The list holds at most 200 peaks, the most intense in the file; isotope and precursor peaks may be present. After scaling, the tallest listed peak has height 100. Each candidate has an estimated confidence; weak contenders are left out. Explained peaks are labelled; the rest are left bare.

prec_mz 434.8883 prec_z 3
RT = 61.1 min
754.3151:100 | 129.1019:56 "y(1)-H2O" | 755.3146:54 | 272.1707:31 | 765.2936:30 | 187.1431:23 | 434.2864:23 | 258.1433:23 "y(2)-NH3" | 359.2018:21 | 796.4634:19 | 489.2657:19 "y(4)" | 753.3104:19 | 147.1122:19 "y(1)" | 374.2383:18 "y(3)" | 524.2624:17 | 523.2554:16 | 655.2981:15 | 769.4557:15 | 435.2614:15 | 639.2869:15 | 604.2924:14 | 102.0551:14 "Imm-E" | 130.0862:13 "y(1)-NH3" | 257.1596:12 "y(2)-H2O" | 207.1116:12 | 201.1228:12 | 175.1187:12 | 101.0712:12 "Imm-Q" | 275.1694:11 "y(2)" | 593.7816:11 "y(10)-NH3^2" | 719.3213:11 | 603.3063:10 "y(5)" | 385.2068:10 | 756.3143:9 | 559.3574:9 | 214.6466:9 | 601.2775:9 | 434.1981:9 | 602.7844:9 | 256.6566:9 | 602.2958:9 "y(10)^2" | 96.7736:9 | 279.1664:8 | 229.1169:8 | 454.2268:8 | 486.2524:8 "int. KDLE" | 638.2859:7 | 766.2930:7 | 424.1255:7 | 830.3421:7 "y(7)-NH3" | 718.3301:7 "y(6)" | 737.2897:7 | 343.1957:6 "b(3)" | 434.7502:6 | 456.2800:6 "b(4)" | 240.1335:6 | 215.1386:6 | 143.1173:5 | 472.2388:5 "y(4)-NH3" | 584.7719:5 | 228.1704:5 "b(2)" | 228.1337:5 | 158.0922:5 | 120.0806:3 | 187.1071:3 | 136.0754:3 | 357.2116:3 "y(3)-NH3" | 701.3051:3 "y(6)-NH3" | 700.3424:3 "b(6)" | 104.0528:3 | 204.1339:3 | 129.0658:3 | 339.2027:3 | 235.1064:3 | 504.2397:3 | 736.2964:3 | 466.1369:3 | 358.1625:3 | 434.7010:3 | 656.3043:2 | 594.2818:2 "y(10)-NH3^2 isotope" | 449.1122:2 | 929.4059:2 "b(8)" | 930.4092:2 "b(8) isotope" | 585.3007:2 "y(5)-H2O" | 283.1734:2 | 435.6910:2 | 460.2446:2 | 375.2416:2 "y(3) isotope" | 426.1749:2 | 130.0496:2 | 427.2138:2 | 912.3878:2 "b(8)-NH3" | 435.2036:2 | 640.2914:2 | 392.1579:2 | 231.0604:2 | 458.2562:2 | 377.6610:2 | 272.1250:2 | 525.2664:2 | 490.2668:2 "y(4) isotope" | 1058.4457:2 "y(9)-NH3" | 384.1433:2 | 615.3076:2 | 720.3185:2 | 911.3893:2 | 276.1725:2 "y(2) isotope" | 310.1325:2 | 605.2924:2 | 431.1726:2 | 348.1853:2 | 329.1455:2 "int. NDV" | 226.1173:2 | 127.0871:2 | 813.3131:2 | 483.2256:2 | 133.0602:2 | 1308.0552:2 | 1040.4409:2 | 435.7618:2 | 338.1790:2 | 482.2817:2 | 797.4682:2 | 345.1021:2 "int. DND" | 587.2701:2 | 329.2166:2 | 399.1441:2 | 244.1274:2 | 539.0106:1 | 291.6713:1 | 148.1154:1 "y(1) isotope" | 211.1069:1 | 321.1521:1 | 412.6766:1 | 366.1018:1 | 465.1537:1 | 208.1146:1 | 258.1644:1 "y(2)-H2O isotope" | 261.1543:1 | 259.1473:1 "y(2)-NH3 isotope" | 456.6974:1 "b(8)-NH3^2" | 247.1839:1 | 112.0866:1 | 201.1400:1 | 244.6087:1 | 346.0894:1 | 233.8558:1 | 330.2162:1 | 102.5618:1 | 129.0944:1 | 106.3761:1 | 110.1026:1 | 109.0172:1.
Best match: VKDLEDNDVQK [almost certain, 99%]
Modified residues: none; Formula: C54H91N15O22; Calculated monoisotopic mass: 1301.6463 Da; Share of listed intensity explained: 28%; Cleavages seen: 10 of 10; Order not fixed by the main ion series: none

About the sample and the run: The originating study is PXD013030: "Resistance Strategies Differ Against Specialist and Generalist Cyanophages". Sample conditions: organism: Synechococcus; treatment: cyanophage infection. Proteins were digested with trypsin. MS instrument: Q Exactive | fragmentation: HCD.